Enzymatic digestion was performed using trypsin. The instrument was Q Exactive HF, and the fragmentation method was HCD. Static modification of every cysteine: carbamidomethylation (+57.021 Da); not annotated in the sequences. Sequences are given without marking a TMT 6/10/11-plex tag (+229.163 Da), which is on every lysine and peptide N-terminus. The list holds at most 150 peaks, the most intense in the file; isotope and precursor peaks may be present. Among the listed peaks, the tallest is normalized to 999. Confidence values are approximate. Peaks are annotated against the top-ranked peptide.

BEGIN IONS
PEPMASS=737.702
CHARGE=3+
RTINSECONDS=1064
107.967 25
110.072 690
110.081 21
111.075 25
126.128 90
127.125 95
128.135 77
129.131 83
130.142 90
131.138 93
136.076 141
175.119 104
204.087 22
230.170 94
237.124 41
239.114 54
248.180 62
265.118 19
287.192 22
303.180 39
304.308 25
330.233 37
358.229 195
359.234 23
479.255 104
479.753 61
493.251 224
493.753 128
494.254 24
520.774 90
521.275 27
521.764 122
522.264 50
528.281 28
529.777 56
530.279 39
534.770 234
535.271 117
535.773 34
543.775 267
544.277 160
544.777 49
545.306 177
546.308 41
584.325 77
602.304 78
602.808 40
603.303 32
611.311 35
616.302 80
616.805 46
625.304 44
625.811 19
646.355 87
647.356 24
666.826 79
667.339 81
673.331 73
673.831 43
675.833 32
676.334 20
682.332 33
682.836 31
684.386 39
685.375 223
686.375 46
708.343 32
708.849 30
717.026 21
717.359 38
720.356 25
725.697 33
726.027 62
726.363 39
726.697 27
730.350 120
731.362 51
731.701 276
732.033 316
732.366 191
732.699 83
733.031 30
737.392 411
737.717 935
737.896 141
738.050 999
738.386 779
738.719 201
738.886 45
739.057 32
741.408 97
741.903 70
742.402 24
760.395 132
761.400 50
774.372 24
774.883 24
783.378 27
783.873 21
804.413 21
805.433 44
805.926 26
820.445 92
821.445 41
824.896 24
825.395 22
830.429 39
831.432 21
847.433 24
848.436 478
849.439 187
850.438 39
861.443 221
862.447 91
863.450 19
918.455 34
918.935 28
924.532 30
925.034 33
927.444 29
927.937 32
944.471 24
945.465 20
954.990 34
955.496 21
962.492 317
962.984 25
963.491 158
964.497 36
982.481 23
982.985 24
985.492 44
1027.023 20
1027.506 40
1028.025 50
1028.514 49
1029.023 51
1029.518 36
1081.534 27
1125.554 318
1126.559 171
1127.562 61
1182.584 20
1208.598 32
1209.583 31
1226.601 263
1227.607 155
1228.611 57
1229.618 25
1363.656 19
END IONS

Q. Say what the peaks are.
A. {"110.072": "immonium H", "111.075": "immonium H iso1", "126.128": "tag reporter", "127.125": "tag reporter", "128.135": "tag reporter", "129.131": "tag reporter", "130.142": "tag reporter", "131.138": "tag reporter", "136.076": "immonium Y", "175.119": "y1", "230.170": "cleaved tag", "237.124": "int(TY-CO)", "239.114": "int(HT)", "265.118": "int(TY)", "330.233": "a1", "358.229": "b1", "359.234": "b1 iso1", "493.251": "b6++", "493.753": "b6++ iso1", "494.254": "b6++ iso2", "528.281": "y5-NH3", "534.770": "b7-H2O++", "535.271": "b7-H2O++ iso1", "535.773": "b7-H2O++ iso2", "543.775": "b7++", "544.277": "b7++ iso1", "544.777": "b7++ iso2", "545.306": "y5", "546.308": "y5 iso1", "584.325": "b3", "616.302": "b8-H2O++", "616.805": "b8-H2O++ iso1", "625.304": "b8++", "625.811": "b8++ iso1", "646.355": "y6", "647.356": "y6 iso1", "666.826": "b9-H2O++", "673.331": "y12-H2O++", "673.831": "y12-H2O++ iso1", "675.833": "b9++", "676.334": "b9++ iso1", "682.332": "y12++", "682.836": "y12++ iso1", "685.375": "b4", "686.375": "b4 iso1", "731.701": "prec-H2O+++", "732.033": "prec-H2O+++ iso1", "732.366": "prec-H2O+++ iso2", "732.699": "prec-H2O+++ iso3", "760.395": "y7", "761.400": "y7 iso1", "774.372": "b11-H2O++", "783.378": "b11++", "783.873": "b11++ iso1", "820.445": "a5", "821.445": "a5 iso1", "824.896": "b12-H2O++", "825.395": "b12-H2O++ iso1", "830.429": "b5-H2O", "831.432": "b5-H2O iso1", "848.436": "b5", "849.439": "b5 iso1", "850.438": "b5 iso2", "861.443": "y8", "862.447": "y8 iso1", "863.450": "y8 iso2", "927.444": "y16++", "962.492": "y9", "963.491": "y9 iso1", "964.497": "y9 iso2", "985.492": "b6", "1125.554": "y10", "1126.559": "y10 iso1", "1127.562": "y10 iso2", "1208.598": "y11-H2O", "1209.583": "y11-NH3", "1226.601": "y11", "1227.607": "y11 iso1", "1228.611": "y11 iso2", "1229.618": "y11 iso3", "1363.656": "y12"}

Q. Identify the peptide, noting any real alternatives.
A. QPETYHTYTTNTPTTAR
Confidence: 99%
Competing matches: none

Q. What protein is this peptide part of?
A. Host cell factor 1 (Hcfc1, D3ZN95), residues 1232 to 1248.